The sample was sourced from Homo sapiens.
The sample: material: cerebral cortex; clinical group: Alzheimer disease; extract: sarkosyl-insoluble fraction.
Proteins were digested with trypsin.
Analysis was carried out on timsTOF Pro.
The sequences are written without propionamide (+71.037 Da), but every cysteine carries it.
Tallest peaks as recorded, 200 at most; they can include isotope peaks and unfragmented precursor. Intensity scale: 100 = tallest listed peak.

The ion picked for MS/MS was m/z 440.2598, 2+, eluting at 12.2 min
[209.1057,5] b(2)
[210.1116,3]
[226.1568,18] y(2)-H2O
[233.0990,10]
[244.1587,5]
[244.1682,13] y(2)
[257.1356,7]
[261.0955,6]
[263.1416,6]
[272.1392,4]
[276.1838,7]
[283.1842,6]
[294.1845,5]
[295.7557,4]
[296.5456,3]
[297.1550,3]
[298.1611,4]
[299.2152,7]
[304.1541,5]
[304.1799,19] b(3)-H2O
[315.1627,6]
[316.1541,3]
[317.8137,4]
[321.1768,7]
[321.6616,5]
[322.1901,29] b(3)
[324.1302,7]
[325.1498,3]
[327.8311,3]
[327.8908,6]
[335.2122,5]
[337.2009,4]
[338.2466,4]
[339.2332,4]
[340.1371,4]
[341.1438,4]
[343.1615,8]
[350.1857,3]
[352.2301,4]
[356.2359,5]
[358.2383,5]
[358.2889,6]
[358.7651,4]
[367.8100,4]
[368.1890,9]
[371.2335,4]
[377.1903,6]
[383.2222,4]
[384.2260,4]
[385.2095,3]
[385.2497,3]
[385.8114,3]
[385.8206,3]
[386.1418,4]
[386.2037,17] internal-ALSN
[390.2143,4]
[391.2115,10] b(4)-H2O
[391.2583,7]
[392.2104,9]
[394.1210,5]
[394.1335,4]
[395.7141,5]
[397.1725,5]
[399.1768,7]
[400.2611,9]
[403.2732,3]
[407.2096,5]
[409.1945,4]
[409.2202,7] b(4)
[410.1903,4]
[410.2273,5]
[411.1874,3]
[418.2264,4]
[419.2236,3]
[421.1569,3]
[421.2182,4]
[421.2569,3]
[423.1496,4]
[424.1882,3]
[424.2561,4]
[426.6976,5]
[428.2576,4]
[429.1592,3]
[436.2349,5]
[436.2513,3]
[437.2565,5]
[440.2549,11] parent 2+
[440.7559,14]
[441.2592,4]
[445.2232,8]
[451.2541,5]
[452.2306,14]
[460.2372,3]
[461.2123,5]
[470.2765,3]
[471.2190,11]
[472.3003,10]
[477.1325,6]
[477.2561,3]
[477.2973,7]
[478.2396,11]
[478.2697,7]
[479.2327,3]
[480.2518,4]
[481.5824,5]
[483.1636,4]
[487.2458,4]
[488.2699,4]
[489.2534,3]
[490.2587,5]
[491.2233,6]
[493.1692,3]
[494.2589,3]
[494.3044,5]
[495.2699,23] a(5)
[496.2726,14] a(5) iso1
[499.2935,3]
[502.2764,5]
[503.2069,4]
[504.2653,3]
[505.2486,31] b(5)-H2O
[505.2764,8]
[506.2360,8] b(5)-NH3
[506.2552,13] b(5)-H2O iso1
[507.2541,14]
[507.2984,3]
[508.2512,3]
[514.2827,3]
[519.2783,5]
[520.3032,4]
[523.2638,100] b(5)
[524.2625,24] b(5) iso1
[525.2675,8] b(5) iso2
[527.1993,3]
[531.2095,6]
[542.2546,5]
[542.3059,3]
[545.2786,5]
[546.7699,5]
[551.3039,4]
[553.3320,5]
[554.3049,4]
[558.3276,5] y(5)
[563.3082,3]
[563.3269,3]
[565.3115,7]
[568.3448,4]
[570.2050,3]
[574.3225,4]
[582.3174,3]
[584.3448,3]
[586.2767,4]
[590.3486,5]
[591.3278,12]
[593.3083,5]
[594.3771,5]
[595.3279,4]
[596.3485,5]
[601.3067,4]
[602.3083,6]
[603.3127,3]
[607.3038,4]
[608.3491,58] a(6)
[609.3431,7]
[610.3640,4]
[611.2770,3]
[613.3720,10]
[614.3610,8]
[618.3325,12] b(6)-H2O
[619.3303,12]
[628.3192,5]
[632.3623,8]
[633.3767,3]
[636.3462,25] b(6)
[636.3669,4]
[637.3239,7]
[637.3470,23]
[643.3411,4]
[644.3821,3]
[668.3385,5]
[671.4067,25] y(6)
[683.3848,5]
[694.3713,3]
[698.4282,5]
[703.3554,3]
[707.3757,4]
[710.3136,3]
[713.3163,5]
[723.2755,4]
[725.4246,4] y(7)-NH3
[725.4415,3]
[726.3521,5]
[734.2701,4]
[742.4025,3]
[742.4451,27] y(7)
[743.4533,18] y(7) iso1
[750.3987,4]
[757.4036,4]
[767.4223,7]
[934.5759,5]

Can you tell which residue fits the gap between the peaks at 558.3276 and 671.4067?
The residue matching the gap of 113.0791 is leucine or isoleucine (L/I), residue mass 113.0841.

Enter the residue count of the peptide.
8 residues in total.

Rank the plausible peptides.
  HALSNLPK (prob. 99%)

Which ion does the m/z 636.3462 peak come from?
For m/z 636.3462, the assignment is b(6): the first 6 residues (HALSNL), charge 1+.

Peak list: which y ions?
y2, y5, y6 and y7.

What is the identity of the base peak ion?
m/z 523.2638 corresponds to b(5), i.e. the first 5 residues (HALSN), charge 1+.